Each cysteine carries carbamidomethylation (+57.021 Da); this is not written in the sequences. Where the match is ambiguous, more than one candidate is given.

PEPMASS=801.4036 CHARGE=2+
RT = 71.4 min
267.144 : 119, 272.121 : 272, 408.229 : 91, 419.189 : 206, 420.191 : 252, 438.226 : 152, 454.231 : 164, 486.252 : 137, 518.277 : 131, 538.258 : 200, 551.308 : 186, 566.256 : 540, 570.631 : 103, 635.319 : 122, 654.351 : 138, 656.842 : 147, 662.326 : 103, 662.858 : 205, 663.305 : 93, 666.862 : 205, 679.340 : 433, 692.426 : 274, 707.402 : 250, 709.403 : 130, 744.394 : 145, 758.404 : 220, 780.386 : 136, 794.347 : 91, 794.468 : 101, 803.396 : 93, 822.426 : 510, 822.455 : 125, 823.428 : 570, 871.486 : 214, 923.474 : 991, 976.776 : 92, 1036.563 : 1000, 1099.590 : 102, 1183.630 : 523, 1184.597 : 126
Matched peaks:
438.226 y3
551.308 y4
707.402 y6
822.426 y7
923.474 y8
1036.563 y9
1183.630 y10
272.121 b3
419.189 b4
566.256 b5
679.340 b6
780.386 b7
656.842 y11-H2O^2+
538.258 a5
Proposed peptide: DGVFFLTN[+0.9840]GVLYQK
Match confidence: 99%
Mods: deamidation on N8; Elemental formula: C76H112N16O22; Precursor mass error: -13.1 ppm; Share of listed intensity explained: 57%; Backbone bonds with an ion: 8 of 13; Neutral mass: 1600.793 Da

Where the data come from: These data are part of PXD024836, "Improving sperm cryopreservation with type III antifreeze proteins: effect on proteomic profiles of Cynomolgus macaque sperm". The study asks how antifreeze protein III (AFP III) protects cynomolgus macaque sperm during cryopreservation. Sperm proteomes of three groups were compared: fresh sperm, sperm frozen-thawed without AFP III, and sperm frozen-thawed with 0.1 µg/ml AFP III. Protein digestion was performed with trypsin. Data acquired on timsTOF Pro.